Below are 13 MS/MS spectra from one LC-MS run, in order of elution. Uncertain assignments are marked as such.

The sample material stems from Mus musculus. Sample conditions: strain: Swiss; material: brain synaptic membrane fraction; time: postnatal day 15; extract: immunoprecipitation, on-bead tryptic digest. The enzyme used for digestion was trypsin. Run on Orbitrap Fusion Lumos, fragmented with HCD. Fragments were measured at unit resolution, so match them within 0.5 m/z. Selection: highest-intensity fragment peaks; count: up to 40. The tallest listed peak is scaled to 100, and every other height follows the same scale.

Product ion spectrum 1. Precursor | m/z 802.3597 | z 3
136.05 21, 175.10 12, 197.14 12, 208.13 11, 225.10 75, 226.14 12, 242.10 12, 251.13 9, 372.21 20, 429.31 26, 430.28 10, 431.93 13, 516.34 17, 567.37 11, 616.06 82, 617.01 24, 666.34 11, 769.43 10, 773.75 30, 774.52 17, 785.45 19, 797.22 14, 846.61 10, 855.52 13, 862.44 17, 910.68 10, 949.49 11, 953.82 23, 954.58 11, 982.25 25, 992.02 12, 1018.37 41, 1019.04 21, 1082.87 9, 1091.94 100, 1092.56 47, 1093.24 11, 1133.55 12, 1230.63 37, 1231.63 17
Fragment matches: 862.44 [y8] | 431.93 [y8(2+)] | 949.49 [y9] | 1133.55 [y11] | 567.37 [y11(2+)] | 1230.63 [y12] | 616.06 [y12(2+)] | 666.34 [y13(2+)] | 992.02 [y18(2+)] | 372.21 [y3-H2O] | 846.61 [y16-H2O(2+)] | 242.10 [b3-H2O] | 855.52 [y16(2+) or b16-H2O(2+)] | 136.05 [Imm-Y] | 1231.63 [y12 M+1]
Candidate sequences:
1) GSDYSWSYQTPPSSPSSSNSRK (probable)
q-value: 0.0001

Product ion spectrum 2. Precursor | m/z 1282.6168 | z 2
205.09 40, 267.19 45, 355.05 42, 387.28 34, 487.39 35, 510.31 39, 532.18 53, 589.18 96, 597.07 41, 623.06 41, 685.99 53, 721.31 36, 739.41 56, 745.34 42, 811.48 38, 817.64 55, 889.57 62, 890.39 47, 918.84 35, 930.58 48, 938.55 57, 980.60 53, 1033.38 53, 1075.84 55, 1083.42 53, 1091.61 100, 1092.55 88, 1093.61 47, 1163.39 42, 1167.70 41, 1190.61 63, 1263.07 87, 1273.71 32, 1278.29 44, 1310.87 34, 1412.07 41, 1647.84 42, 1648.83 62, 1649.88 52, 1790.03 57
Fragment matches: 532.18 [y6] | 589.18 [y7] | 745.34 [y9] | 889.57 [y11] | 1091.61 [y13] | 1190.61 [y14] | 1647.84 [y21] | 1790.03 [y23] | 1273.71 [parent-H2O(2+)]
Candidate sequences:
1) STAGTGASAAAAGGGGSAAVTTSGGVGAGAGTR (probable)
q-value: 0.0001

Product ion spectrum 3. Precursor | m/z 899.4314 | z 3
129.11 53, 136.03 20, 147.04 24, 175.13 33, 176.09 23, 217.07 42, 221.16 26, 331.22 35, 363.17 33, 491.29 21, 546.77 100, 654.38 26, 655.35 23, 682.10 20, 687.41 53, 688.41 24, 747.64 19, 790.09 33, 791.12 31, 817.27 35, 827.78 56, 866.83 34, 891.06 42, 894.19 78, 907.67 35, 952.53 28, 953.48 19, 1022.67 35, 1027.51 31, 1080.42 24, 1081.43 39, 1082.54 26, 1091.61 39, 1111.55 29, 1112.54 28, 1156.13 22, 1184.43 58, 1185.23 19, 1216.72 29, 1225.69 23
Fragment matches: 147.04 [y1] | 363.17 [y3] | 491.29 [y4] | 654.38 [y5] | 952.53 [y8] | 1081.43 [y9] | 1184.43 [y20(2+)] | 827.78 [y21(3+)] | 217.07 [b2] | 682.10 [b18(3+)] | 129.11 [y1-H2O] | 790.09 [y20(3+) or y13(2+)] | 136.03 [Imm-Y] | 953.48 [y8 M+1] | 1082.54 [y9 M+1]
Candidate sequences:
1) SEIGEKQDTELQEKEAQVYQSEK (probable)
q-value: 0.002

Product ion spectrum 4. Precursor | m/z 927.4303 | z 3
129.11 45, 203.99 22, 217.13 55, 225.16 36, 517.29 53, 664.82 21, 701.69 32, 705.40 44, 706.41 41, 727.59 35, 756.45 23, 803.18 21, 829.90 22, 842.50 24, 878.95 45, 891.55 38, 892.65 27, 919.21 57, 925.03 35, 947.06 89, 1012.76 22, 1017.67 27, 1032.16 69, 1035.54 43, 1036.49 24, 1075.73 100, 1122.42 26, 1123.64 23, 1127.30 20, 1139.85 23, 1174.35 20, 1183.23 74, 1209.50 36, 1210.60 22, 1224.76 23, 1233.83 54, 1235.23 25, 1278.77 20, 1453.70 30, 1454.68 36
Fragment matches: 517.29 [y5] | 705.40 [y7] | 891.55 [y9] | 1035.54 [y11] | 1122.42 [y12] | 1209.50 [y13] | 1453.70 [y15] | 727.59 [y15(2+)] | 1235.23 [y26(2+)] | 1278.77 [y27(2+)] | 225.16 [b2] | 829.90 [b17(2+)] | 1224.76 [b26(2+)] | 892.65 [y9 M+1] | 1036.49 [y11 M+1] | 1210.60 [y13 M+1]
Candidate sequences:
1) SHSAGGLQDTATNSPFSSGSSVTSPSGTR (probable)
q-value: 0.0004

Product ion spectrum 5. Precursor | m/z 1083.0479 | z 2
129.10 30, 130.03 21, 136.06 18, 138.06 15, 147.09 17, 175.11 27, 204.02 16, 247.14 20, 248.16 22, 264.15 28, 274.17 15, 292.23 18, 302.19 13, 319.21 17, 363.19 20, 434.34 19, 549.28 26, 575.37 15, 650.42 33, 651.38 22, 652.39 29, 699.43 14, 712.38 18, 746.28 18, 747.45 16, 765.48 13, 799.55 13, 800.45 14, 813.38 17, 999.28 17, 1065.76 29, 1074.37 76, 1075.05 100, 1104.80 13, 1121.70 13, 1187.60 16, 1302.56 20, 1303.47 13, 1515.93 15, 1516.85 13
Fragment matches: 175.11 [y1] | 650.42 [y5] | 765.48 [y6] | 575.37 [b6] | 1515.93 [b14] | 363.19 [a4] | 434.34 [a5] | 1074.37 [parent-H2O(2+)] | 136.06 [Imm-Y] | 1516.85 [b14 M+1]
Candidate sequences:
1) GYGIALQHGSPYRDLFSQR (possible)

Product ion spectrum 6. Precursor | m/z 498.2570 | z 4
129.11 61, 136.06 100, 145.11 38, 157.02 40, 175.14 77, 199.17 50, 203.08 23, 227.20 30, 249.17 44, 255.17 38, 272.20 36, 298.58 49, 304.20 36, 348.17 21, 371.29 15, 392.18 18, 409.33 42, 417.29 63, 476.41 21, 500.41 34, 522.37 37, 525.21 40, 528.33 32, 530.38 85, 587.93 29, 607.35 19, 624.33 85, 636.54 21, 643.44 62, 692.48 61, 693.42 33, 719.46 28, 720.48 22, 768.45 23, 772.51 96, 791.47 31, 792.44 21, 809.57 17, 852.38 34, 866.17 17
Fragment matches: 175.14 [y1] | 409.33 [y3] | 522.37 [y4] | 692.48 [y6] | 530.38 [y9(2+)] | 866.17 [y15(2+)] | 528.33 [b15(3+)] | 392.18 [y3-NH3] | 145.11 [a2] | 791.47 [y7 or b15(2+)] | 693.42 [y6 M+1]
Candidate sequences:
1) ATSDADLKEHMVGIIFSR (probable)
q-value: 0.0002

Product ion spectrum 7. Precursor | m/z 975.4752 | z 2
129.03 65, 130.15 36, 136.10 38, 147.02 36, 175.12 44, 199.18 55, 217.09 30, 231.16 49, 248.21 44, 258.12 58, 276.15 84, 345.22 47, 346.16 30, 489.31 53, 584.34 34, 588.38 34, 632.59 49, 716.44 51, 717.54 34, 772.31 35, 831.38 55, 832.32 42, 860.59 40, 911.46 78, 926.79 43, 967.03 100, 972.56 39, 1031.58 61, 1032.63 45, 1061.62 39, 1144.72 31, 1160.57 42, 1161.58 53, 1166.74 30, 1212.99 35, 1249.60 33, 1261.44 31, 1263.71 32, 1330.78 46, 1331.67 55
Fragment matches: 147.02 [y1] | 489.31 [y4] | 588.38 [y5] | 716.44 [y7] | 831.38 [y8] | 1031.58 [y10] | 1160.57 [y11] | 1330.78 [y13] | 911.46 [y17(2+)] | 129.03 [y1-H2O] | 258.12 [b2-H2O] | 345.22 [b3-H2O] | 772.31 [b7-H2O] | 248.21 [a2] | 276.15 [y2 or b2] | 1032.63 [y10 M+1]
Candidate sequences:
1) QFSEQGLESIDGAVNVEK (confident)
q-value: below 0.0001

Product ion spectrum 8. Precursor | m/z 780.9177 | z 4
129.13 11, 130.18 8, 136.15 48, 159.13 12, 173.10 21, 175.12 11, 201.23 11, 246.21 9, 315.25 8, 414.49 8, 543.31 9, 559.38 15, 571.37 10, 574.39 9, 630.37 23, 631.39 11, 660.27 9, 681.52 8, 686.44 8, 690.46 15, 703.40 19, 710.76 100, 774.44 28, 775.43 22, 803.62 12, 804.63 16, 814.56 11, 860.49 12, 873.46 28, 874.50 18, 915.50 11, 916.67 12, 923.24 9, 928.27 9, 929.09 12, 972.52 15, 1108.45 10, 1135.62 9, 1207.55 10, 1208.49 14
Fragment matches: 175.12 [y1] | 246.21 [y2] | 559.38 [y5] | 630.37 [y6] | 814.56 [y8] | 915.50 [y9] | 159.13 [b2] | 315.25 [b3] | 543.31 [b5] | 414.49 [b7(2+)] | 571.37 [b10(2+)] | 803.62 [b14(2+)] | 690.46 [b6 or b12(2+)] | 631.39 [y6 M+1]
Candidate sequences:
1) ASRLDFHAQDTHLILKETETALAALEAR (probable)
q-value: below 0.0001

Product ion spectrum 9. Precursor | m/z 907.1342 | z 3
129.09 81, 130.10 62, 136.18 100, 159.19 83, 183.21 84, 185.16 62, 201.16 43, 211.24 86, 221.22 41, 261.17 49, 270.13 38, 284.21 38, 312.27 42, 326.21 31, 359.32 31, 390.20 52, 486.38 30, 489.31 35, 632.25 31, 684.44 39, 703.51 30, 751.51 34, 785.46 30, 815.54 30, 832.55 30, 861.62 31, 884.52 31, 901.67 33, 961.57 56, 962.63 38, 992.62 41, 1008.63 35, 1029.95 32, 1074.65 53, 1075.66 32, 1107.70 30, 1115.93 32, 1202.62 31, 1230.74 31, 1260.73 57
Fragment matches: 359.32 [y3] | 832.55 [y7] | 961.57 [y8] | 1074.65 [y9] | 1260.73 [y10] | 751.51 [y12(2+)] | 261.17 [b2] | 390.20 [b3] | 489.31 [b4] | 815.54 [y7-NH3] | 159.19 [Imm-W] | 962.63 [y8 M+1] | 1075.66 [y9 M+1]
Candidate sequences:
1) MEEVQKEASSVLQWLESKEEVLK (probable)
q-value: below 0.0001

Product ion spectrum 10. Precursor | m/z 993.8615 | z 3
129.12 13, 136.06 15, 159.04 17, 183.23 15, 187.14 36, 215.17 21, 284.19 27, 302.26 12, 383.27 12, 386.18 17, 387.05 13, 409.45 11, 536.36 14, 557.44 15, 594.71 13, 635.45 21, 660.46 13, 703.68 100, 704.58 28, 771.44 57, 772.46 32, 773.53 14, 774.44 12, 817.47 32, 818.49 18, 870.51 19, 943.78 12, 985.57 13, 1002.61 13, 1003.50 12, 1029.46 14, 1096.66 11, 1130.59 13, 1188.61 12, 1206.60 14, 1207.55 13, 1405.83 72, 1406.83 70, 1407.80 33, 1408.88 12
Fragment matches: 409.45 [y3] | 771.44 [y7] | 386.18 [y7(2+)] | 870.51 [y8] | 1096.66 [y10] | 1405.83 [y13] | 703.68 [y13(2+)] | 215.17 [b2] | 302.26 [b3] | 1206.60 [b12] | 660.46 [b13(2+)] | 284.19 [b3-H2O] | 383.27 [b4-H2O] | 187.14 [a2] | 1188.61 [b12-H2O or y23-H2O(2+)] | 772.46 [y7 M+1] | 1207.55 [b12 M+1] | 1406.83 [y13 M+1]
Candidate sequences:
1) TLSVQGESMDSALAAIPPDLLVPPAPHPR (probable)
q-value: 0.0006

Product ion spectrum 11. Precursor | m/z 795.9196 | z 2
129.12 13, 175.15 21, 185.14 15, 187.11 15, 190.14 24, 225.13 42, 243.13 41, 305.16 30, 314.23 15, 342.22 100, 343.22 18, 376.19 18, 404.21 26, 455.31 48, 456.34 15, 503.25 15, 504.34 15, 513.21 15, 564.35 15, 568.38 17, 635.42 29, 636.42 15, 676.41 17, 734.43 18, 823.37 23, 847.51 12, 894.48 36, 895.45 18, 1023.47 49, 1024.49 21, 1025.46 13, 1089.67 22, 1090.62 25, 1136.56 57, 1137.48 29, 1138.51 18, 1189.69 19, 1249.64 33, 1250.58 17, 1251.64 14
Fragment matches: 175.15 [y1] | 513.21 [y5] | 676.41 [y6] | 823.37 [y7] | 894.48 [y8] | 1023.47 [y9] | 1136.56 [y10] | 1249.64 [y11] | 243.13 [b2] | 342.22 [b3] | 455.31 [b4] | 568.38 [b5] | 503.25 [y9-H2O(2+)] | 225.13 [b2-H2O] | 314.23 [a3] | 895.45 [y8 M+1] | 1024.49 [y9 M+1] | 1137.48 [y10 M+1] | 1250.58 [y11 M+1]
Candidate sequences:
1) (ac)-SIVIIEAFYGGSHR (confident)
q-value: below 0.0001

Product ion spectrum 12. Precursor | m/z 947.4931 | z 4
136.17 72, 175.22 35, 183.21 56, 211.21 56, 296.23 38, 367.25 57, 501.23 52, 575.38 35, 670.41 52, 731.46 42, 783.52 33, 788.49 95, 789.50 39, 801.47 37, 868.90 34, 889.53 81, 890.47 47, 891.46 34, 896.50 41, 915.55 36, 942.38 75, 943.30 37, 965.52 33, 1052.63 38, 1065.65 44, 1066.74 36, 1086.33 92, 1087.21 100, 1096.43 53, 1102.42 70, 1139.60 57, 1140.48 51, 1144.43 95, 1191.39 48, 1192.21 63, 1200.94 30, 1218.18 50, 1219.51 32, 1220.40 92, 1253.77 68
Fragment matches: 175.22 [y1] | 575.38 [y5] | 731.46 [y7] | 788.49 [y8] | 889.53 [y9] | 1052.63 [y10] | 1139.60 [y11] | 1087.21 [y20(2+)] | 1096.43 [y30(3+)] | 501.23 [b4] | 783.52 [b7] | 896.50 [b8] | 1086.33 [b18(2+)] | 1191.39 [b20(2+)] | 1219.51 [b21(2+)] | 136.17 [Imm-Y] | 789.50 [y8 M+1] | 890.47 [y9 M+1] | 1140.48 [y11 M+1]
Candidate sequences:
1) TFHDPNAIYSELILWRVDPIGPLSYTGGVSELAR (probable)
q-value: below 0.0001

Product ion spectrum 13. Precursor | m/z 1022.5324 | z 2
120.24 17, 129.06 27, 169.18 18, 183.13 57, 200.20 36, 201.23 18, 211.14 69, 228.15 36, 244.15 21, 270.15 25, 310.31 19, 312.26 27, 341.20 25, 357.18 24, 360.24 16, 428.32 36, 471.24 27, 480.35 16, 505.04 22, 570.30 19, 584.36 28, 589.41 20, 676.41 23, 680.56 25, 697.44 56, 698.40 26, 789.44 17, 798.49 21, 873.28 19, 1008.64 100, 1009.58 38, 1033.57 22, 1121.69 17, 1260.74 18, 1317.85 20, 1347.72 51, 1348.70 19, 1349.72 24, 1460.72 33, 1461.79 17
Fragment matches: 589.41 [y5] | 676.41 [y6] | 789.44 [y7] | 1033.57 [y9] | 1260.74 [y11] | 1347.72 [y12] | 1460.72 [y13] | 228.15 [b2] | 471.24 [b4] | 584.36 [b5] | 697.44 [b6] | 129.06 [y1-H2O] | 211.14 [b2-NH3] | 200.20 [a2] | 698.40 [b6 M+1] | 1348.70 [y12 M+1] | 1461.79 [y13 M+1]
Candidate sequences:
1) NLDQLLSNLEDLSNSIQK (confident)
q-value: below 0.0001